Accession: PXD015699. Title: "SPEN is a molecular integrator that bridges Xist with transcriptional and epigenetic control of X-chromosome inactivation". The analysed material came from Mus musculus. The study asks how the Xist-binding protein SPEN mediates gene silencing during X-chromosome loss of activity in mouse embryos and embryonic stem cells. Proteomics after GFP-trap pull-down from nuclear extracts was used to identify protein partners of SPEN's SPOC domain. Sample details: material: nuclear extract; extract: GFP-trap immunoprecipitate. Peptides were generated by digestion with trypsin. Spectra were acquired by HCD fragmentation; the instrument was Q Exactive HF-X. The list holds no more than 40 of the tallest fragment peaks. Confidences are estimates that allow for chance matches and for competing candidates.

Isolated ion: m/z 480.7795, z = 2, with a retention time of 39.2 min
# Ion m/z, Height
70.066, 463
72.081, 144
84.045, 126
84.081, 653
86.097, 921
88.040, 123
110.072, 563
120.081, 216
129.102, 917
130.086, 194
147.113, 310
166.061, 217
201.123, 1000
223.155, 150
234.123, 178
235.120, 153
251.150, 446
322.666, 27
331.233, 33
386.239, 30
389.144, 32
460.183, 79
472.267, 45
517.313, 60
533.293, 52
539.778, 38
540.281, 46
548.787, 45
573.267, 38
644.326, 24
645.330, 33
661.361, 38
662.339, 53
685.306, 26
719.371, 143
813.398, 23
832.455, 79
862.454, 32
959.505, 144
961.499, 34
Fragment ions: nothing assigned
Proposed sequence: no reliable match
Neutral mass: 959.544 Da